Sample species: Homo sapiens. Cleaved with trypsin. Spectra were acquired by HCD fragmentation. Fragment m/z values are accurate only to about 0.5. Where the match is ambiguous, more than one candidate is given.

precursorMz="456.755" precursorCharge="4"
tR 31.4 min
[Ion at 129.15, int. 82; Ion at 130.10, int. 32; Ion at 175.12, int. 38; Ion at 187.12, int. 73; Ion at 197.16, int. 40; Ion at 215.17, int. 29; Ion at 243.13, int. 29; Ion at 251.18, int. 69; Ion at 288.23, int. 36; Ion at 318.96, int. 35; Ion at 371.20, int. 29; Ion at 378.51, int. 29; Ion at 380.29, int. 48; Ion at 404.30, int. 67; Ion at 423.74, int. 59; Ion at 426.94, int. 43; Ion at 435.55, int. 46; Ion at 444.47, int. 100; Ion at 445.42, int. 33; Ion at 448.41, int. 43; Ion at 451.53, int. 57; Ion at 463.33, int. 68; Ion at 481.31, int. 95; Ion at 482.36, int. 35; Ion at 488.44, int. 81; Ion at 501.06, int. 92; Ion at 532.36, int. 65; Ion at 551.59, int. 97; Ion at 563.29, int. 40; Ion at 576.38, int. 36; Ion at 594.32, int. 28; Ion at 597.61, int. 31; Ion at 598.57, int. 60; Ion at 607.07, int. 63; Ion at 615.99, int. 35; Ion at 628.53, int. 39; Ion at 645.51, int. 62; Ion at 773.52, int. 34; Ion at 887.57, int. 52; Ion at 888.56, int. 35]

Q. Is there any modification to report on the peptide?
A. None to report.

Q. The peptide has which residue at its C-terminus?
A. Residue: arginine (R).

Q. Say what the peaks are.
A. [(175.12, "y1"), (251.18, "b2"), (378.51, "y6-H2O++"), (380.29, "b3"), (404.30, "y3"), (444.47, "y7++"), (463.33, "b4-H2O"), (481.31, "b4"), (482.36, "b4 13C"), (501.06, "y8++"), (532.36, "y4"), (551.59, "y9++"), (576.38, "b5-H2O"), (594.32, "b5"), (615.99, "y10++"), (645.51, "y5"), (773.52, "y6"), (887.57, "y7"), (888.56, "y7 13C")]

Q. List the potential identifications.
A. IHETIETINQLKTQR [confident, 99%]

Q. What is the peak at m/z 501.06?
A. The peak at m/z 501.06 comes from y8++, that is, the last 8 residues (INQLKTQR), charge 2+.

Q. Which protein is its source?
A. SWI/SNF-related matrix-associated actin-dependent regulator of chromatin subfamily D member 1 (SMARCD1, Q96GM5), residues 424 to 438.